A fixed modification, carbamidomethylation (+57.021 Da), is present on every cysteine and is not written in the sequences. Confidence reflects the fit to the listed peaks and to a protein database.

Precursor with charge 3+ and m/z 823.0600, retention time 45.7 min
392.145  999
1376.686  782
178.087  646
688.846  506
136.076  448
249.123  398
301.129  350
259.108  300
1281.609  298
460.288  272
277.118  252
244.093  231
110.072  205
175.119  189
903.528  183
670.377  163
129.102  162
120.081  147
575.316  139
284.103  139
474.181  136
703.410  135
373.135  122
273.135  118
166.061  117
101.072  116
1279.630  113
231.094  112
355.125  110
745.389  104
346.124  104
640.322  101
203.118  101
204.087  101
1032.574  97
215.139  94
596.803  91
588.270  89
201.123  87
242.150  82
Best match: [+42.0106]-YADLTEDQLPSCESLKDTIAR - 99%
Mods: acetylation on the N-terminus
Error: -0.1 ppm
From protein: Phosphoglycerate mutase 1 (PGAM1, P18669)
Residues: 142-162
Interpreted peaks: y1 at 175.119 | y4 at 460.288 | y5 at 575.316 | y6 at 703.410 | y8 at 903.528 | y9 at 1032.574 | y10 2+ at 596.803 | y11 at 1279.630 | y11 2+ at 640.322 | y12 at 1376.686 | y12 2+ at 688.846 | y13 2+ at 745.389 | b2 at 277.118 | b3 at 392.145 | b2-H2O at 259.108 | b5-H2O at 588.270 | a1 at 178.087 | a2 at 249.123 | int SL at 201.123 | int LT at 215.139 | int QL at 242.150 | int DQ at 244.093 | int TED at 346.124 | int EDQ-H2O at 355.125 | int EDQ at 373.135 | int TEDQ at 474.181 | immonium Q at 101.072 | immonium Y at 136.076

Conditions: Species: Homo sapiens. Sample details: material: ejaculated spermatozoa. Proteins were cut into peptides with trypsin. How were the ions fragmented? By HCD.